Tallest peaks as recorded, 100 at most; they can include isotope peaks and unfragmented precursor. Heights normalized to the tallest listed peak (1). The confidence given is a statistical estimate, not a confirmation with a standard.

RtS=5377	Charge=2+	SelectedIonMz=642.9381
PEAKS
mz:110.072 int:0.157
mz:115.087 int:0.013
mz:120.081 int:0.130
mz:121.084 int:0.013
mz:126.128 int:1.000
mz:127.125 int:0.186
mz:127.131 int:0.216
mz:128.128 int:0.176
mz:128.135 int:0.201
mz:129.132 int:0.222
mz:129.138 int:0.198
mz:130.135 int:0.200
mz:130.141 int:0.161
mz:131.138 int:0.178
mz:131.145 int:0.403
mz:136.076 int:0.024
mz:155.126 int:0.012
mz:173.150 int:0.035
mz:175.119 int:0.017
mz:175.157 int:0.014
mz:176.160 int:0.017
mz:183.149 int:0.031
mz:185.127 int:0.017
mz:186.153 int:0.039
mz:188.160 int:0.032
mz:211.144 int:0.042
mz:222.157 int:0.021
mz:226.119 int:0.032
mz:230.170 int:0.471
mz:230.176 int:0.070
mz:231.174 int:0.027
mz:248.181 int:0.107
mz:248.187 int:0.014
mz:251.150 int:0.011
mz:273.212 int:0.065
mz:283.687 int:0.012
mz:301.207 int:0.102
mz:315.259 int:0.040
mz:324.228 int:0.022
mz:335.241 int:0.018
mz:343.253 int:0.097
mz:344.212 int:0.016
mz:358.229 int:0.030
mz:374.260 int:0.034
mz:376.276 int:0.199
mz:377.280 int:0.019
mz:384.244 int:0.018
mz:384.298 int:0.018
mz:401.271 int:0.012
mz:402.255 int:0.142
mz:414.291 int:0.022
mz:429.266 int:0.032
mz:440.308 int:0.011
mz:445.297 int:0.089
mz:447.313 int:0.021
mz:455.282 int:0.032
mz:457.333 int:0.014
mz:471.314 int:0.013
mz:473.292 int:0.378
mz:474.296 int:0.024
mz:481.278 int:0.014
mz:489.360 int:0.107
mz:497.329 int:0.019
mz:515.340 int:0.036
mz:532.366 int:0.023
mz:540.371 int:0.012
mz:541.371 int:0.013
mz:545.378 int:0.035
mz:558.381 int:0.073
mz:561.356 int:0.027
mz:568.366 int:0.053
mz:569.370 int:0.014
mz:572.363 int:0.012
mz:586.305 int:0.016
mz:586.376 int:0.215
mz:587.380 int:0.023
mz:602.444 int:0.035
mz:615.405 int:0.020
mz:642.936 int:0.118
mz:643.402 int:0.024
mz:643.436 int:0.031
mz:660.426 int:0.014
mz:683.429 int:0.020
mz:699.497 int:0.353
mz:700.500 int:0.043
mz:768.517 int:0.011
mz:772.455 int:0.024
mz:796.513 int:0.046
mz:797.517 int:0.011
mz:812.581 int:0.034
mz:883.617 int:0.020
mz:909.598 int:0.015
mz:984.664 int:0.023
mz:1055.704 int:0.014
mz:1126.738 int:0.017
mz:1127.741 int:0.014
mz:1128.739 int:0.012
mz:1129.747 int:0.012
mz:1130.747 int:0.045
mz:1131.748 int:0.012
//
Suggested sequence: [TMT6plex]-ATALPLLK[TMT6plex], probability 99%
Mods: a TMT 6/10/11-plex tag on the N-terminus and a TMT 6/10/11-plex tag on K8
Molecular formula: C55[13C]8H111N11[15N]2O14
Calculated monoisotopic mass: 1283.8583 Da
Error: +2.6 ppm
Backbone bonds with an ion: 7 of 7
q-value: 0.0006
Observed mass: 1283.862 Da
Order taken from the database: none
Fragment matches: 376.276 [y(1)+ +K[TMT6plex]], 489.360 [y(2)+ +L], 602.444 [y(3)+ +L], 699.497 [y(4)+ +P], 812.581 [y(5)+ +L], 883.617 [y(6)+ +A], 984.664 [y(7)+ +T], 301.207 [b(1)+ +[TMT6plex]-A], 402.255 [b(2)+ +T], 473.292 [b(3)+ +A], 586.376 [b(4)+ +L], 683.429 [b(5)+ +P], 796.513 [b(6)+ +L], 909.598 [b(7)+ +L], 384.244 [b(2)-H2O+], 455.282 [b(3)-H2O+], 568.366 [b(4)-H2O+], 273.212 [a(1)+], 374.260 [a(2)+], 445.297 [a(3)+], 558.381 [a(4)+], 768.517 [a(6)+], 642.936 [precursor++], 183.149 [internal-LP-CO], 185.127 [internal-AL], 211.144 [internal-LP], 324.228 [internal-LPL], 230.170 [intact tag], 126.128 [reporter], 127.125 [reporter], 127.131 [reporter], 128.128 [reporter], 128.135 [reporter], 129.132 [reporter], 129.138 [reporter], 130.135 [reporter], 130.141 [reporter], 131.138 [reporter], 131.145 [reporter], 231.174 [intact tag iso1], 377.280 [y(1)+ iso1], 474.296 [b(3)+ iso1], 569.370 [b(4)-H2O+ iso1], 587.380 [b(4)+ iso1], 643.436 [precursor++ iso1], 700.500 [y(4)+ iso1], 797.517 [b(6)+ iso1]

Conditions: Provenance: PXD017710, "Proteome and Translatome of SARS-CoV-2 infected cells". Sampled organism(s): Homo sapiens. Experimental condition: run type: fraction series; material: cells; fraction: 8. The protein sample was treated with trypsin for digestion. Instrument: Q Exactive HF, HCD.